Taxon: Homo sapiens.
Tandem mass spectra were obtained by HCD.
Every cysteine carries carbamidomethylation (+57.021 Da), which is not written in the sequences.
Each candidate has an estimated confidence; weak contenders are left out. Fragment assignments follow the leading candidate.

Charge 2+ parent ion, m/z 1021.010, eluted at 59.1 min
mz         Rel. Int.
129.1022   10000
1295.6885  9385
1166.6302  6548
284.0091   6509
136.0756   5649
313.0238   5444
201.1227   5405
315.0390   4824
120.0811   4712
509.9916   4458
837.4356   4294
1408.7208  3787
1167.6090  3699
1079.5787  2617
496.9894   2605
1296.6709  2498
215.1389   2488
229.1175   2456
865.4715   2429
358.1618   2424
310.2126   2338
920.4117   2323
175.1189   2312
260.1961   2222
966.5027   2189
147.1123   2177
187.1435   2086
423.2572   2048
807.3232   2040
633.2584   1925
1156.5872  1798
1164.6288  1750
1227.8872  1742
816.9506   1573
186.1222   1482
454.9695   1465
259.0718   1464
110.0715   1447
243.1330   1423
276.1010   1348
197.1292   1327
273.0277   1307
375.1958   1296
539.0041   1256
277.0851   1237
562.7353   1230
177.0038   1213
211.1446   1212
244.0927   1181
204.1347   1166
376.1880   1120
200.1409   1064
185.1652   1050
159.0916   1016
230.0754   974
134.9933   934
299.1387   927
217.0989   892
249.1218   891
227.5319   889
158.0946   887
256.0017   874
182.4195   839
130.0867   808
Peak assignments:
147.1123 y1 +K
260.1961 y2 +L
423.2572 y3 +Y
865.4715 y7
966.5027 y8 +T
1079.5787 y9 +L
1166.6302 y10 +S
1295.6885 y11 +E
229.1175 b2 +DL
358.1618 b3 +E
633.2584 b5 +M[Oxidation]Q
129.1022 y1-H2O
130.0867 y1-NH3
201.1227 a2
136.0756 immonium Y
Best match: DLEM[Oxidation]QIESLTEELAYLK, probability 99%
Modified residues: oxidation on M4; Share of listed intensity explained: 38%; Backbone bonds with an ion: 11 of 16; From protein: Keratin, type I cytoskeletal 10 (KRT10, P13645); Protein's organism: Homo sapiens; Order taken from the database: D1-L2, M4-Q5, E11-A14